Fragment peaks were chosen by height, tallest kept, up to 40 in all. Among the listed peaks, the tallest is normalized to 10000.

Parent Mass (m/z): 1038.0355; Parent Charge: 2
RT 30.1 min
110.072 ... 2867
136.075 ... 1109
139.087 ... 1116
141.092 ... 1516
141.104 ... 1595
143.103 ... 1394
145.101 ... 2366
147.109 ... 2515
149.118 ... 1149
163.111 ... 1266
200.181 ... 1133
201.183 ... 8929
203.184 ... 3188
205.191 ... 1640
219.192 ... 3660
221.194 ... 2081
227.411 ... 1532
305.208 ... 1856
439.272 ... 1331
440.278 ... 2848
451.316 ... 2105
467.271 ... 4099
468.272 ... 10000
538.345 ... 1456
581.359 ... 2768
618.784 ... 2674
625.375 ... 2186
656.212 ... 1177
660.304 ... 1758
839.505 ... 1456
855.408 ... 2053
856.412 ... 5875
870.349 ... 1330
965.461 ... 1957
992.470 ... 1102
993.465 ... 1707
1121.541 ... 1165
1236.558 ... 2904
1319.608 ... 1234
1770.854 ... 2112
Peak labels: [(110.072, "H immonium"), (136.075, "Y immonium"), (440.278, "a1+"), (451.316, "y1+"), (468.272, "b1+"), (538.345, "y2+"), (581.359, "b2+"), (618.784, "b7++"), (625.375, "y3+"), (660.304, "b8-H2O++"), (839.505, "y5+"), (856.412, "b4+"), (993.465, "b5+"), (1121.541, "b6+"), (1236.558, "b7+"), (1319.608, "b8-H2O+")]
Proposed sequence: [+304.2054]-YIC[+57.0215]DHQDTLSSK[+304.2054]
Estimated confidence: 99%
Modified residues: an iTRAQ 8-plex tag on the N-terminus, carbamidomethylation on C3 and an iTRAQ 8-plex tag on K12
Formula: C75[13C]14H143N23[15N]2O29S
Calculated monoisotopic mass: 2074.0615 Da
Bond coverage: 9 of 11
Measured neutral mass: 2074.056 Da

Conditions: In terms of species, the sample is from Capra hircus. Recorded for this sample: strain: Anhui white goat; material: ovary; itraq mix: prepubertal and pubertal ovaries. Cleaved with trypsin. Instrument of acquisition: Q Exactive HF.